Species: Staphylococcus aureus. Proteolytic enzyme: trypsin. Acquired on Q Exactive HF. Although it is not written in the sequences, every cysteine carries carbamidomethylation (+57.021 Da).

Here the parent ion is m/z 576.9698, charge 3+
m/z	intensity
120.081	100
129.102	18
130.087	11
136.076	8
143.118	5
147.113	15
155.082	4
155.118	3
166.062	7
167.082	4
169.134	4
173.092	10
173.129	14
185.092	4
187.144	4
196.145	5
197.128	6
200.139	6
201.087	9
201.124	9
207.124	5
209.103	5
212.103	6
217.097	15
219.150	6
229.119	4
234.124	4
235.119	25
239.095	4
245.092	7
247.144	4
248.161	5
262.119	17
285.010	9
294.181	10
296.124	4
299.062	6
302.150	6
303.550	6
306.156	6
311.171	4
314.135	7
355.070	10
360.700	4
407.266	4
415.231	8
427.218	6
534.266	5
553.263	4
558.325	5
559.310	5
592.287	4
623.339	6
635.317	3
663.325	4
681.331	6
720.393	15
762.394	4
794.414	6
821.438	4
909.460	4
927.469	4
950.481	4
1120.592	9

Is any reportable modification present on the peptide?
None to report.

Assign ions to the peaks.
* 147.113 = y1
* 294.181 = y2
* 407.266 = y3
* 623.339 = y5
* 720.393 = y6
* 360.700 = y6^2
* 821.438 = y7
* 950.481 = y8
* 1120.592 = y10
* 262.119 = b2
* 129.102 = y1-H2O
* 130.087 = y1-NH3
* 245.092 = b2-NH3
* 592.287 = b5-NH3
* 663.325 = b6-NH3
* 762.394 = b7-NH3
* 234.124 = a2
* 167.082 = int PS-H2O
* 185.092 = int PS
* 201.124 = int VE-CO
* 207.124 = int PH-CO
* 209.103 = int HA
* 229.119 = int VE
* 235.119 = int PH
* 296.124 = int PSE-H2O
* 306.156 = int PHA
* 314.135 = int PSE
* 427.218 = int VETP
* 534.266 = int PHAVE
* 635.317 = int PHAVET
* 120.081 = Imm-F

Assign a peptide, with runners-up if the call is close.
1. FNIPHAVETPSELFK - 99%

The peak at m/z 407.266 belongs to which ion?
Peak m/z 407.266 -> y3: the last 3 residues (LFK), charge 1+.

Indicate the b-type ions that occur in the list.
b2.

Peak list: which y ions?
y1, y2, y3, y5, y6, y7, y8 and y10.